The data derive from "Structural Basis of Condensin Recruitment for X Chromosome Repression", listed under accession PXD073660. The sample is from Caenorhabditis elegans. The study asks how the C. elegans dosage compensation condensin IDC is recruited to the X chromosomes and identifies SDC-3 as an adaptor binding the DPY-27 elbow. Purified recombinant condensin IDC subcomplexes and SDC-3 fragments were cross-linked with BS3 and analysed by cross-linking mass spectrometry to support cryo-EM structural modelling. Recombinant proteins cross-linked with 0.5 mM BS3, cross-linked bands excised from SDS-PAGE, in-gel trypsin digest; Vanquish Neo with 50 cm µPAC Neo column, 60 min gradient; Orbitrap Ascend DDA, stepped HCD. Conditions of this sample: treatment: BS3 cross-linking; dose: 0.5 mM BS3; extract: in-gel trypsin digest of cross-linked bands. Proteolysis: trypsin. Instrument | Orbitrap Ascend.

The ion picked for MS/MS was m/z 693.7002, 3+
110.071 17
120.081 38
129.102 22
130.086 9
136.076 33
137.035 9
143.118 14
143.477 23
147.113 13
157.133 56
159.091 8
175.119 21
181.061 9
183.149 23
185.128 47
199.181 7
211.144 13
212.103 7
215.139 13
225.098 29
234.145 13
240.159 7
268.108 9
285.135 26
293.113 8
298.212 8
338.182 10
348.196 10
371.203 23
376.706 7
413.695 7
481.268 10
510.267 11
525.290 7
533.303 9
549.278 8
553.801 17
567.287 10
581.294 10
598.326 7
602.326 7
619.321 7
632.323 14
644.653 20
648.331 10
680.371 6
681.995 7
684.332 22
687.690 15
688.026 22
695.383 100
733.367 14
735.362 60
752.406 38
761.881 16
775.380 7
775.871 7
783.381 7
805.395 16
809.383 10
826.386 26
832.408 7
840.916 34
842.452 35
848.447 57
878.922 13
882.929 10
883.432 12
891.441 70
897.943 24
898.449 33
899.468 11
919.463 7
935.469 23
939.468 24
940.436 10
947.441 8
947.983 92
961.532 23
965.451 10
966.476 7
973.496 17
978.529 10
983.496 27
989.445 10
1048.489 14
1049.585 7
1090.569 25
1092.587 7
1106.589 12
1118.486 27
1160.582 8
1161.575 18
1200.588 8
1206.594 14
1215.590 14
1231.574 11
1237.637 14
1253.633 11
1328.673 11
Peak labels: 147.113 is y1 | 234.145 is y2 | 371.203 is y3 | 598.326 is y5 | 695.383 is y6 | 348.196 is y6++ | 842.452 is y7 | 973.496 is y8 | 1215.590 is y10 | 1328.673 is y11 | 761.881 is y12++ | 805.395 is y13++ | 840.916 is y14++ | 891.441 is y15++ | 947.983 is y16++ | 632.323 is y16+++ | 983.496 is y17++ | 185.128 is b2 | 298.212 is b3 | 978.529 is b9 | 1106.589 is b10 | 553.801 is b10++ | 1237.637 is b11 | 619.321 is b11++ | 129.102 is y1-H2O | 130.086 is y1-NH3 | 832.408 is y14-NH3++ | 882.929 is y15-NH3++ | 939.468 is y16-NH3++ | 157.133 is a2 | 687.690 is prec-H2O+++ | 688.026 is prec-NH3+++ | 212.103 is PN internal | 215.139 is LT internal | 225.098 is HS internal | 338.182 is IHS internal | 549.278 is PNIHS internal | 110.071 is immonium H | 120.081 is immonium F | 883.432 is y15-NH3++ iso1
Interpretation: LALTASH[Carbamidomethyl]INQMFPNIHSK
Match probability: 75%
Other candidates: something else (25%)
Observed mass: 2078.079 Da